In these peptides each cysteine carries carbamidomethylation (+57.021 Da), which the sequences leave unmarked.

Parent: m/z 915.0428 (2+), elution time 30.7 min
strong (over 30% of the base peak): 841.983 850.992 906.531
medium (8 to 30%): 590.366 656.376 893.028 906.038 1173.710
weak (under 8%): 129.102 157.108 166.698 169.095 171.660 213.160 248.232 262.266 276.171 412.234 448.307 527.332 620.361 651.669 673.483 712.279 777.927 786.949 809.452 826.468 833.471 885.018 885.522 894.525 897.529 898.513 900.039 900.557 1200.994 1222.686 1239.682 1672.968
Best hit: RGVTLEGISGLRPAFKK
Probability correct: 90%
Modifications: none; Precursor error: +1.5 ppm; Matched intensity: 55%; Backbone bonds with an ion: 7 of 16; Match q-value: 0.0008; Source protein: Acetyl-CoA acetyltransferase (HMP0721_1667, E6MHW2); Position in protein: 227-243; Species: Pseudoramibacter alactolyticus; Precursor neutral mass: 1828.071 Da; Order taken from the database: G2-L5, G7-I8, S9-R12, P13-F15
Fragment annotation: 129.102 [y1-H2O]; 169.095 [internal-PA]; 276.171 [internal-FK]; 527.332 [b5]; 590.366 [y5]; 620.361 [b12²⁺]; 656.376 [b6]; 777.927 [b15²⁺]; 809.452 [b8-NH3]; 826.468 [b8]; 833.471 [b16-NH3²⁺]; 841.983 [b16²⁺]; 906.038 [prec-H2O²⁺]; 906.531 [prec-NH3²⁺]; 1173.710 [y11]; 1222.686 [b12-NH3]; 1672.968 [y16]

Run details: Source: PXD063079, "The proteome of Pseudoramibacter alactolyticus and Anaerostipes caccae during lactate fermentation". The study covers Anaerostipes caccae and Pseudoramibacter alactolyticus. Experimental condition: material: cells; time: mid-exponential phase. Peptides were produced with trypsin as the protease. Tandem mass spectra were obtained on Q Exactive by means of HCD fragmentation.